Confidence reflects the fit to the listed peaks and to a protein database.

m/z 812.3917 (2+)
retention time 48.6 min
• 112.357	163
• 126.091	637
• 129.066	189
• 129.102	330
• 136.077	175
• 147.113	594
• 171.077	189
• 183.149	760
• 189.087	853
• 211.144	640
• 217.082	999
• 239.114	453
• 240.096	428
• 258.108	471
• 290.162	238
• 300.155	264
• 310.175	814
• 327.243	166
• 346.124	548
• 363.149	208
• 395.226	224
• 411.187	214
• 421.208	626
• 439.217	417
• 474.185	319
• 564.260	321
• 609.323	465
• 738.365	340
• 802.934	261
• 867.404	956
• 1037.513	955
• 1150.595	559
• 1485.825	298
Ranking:
* SEEQLK(+42.01)EEGIEYK, 99%
Molecular formula: C70H110N16O28
Bonds covered: 10 of 12
From protein: Dihydrolipoyl dehydrogenase, mitochondrial (DLD, P09622)
Residues: 405-417
Species: Homo sapiens
Ion assignments: 217.082 = b2, 867.404 = y7, 1037.513 = y8, 189.087 = a2, 310.175 = y2, 126.091 = immonium K(ac)-NH3, 421.208 = y3-H2O, 147.113 = y1, 1150.595 = y9, 346.124 = b3, 258.108 = internal EQ, 609.323 = y5, 240.096 = internal EQ-H2O, 439.217 = y3, 738.365 = y6, 129.102 = y1-H2O, 474.185 = b4, 300.155 = internal K(+42.01)E, 136.077 = immonium Y

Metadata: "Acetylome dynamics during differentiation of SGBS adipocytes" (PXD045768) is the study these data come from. In terms of species, the sample is from Homo sapiens. Sample details: strain: SGBS; material: differentiating adipocytes (cells); treatment: adipogenic differentiation; extract: acetyl-lysine immunoaffinity enriched peptides. The peptides come from proteins digested with trypsin. Instrument for these spectra: Q Exactive HF.